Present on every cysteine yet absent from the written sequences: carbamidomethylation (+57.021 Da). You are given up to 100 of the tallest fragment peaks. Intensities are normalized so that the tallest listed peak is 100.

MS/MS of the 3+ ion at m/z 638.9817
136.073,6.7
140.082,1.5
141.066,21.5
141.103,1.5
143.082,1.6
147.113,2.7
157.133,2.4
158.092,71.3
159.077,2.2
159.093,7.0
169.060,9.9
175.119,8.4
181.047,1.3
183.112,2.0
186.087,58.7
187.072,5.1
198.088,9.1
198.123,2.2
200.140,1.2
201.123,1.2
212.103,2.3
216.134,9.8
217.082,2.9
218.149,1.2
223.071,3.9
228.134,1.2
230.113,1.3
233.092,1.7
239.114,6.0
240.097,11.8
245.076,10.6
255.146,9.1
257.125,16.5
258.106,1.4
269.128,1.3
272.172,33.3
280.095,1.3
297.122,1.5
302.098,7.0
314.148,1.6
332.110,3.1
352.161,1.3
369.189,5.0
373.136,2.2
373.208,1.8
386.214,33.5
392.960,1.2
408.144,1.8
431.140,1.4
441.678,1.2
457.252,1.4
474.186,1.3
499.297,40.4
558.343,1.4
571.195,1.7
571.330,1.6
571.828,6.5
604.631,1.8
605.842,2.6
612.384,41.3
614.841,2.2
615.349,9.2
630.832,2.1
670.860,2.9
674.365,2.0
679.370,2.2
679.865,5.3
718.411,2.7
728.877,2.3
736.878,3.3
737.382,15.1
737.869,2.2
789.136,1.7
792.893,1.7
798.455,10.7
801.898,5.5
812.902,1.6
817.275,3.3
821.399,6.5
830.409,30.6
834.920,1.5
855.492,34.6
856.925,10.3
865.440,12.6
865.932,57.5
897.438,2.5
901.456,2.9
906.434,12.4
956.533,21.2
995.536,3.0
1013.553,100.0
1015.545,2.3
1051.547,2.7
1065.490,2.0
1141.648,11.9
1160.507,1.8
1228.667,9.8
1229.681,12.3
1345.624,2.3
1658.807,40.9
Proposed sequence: NAAGEDESKGTGWLINPR
Confidence: 99%
Runners-up: none in contention
PTMs: none | Elemental formula: C81H127N25O29 | Explained intensity: 76% | Backbone bonds with an ion: 16 of 17 | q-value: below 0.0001 | Protein match: methionine--tRNA ligase (SMACR_05195, A0A8S8ZUZ7) | Residues: 186-203 | Protein's organism: Sordaria macrospora
Explained peaks: int. GT-H2O 141.066, int. AA 143.082, a2+ 158.092, int. GT 159.077, imm(W) 159.093, b2-NH3+ 169.060, y1+ 175.119, b2+ 186.087, int. GE 187.072, int. SK-H2O 198.123, int. IN-CO 200.140, int. NP 212.103, int. SK 216.134, int. ES 217.082, int. IN 228.134, b3-H2O+ 239.114, b3-NH3+ 240.097, int. ED 245.076, y2-NH3+ 255.146, b3+ 257.125, int. AGE 258.106, y2+ 272.172, b4-NH3+ 297.122, int. GED 302.098, b4+ 314.148, int. DES 332.110, y3-NH3+ 369.189, int. AGED 373.136, y3+ 386.214, int. GEDE 431.140, y4+ 499.297, y10++ 571.330, y11-H2O++ 605.842, y5+ 612.384, y11++ 614.841, y12-NH3++ 670.860, y12++ 679.370, y13++ 736.878, y14-NH3++ 792.893, y6+ 798.455, y15-NH3++ 821.399, y7+ 855.492, y16-NH3++ 856.925, y16++ 865.440, y8+ 956.533, y9-H2O+ 995.536, y9+ 1013.553, y10+ 1141.648, y11+ 1228.667, y11+ isotope 1229.681, y15+ 1658.807

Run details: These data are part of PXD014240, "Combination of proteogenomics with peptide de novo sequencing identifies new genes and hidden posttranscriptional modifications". The origin of the sample is Sordaria macrospora. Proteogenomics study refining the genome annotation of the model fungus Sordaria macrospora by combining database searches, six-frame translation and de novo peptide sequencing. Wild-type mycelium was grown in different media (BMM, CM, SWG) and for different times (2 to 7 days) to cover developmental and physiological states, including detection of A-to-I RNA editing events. Sample details: strain: R19027 (wild type); genotype: wild type; genome: PRJNA391581; material: mycelium; time: 7 days; medium: BMM liquid medium; method: trypsin digestion, pH 8. Digest: trypsin.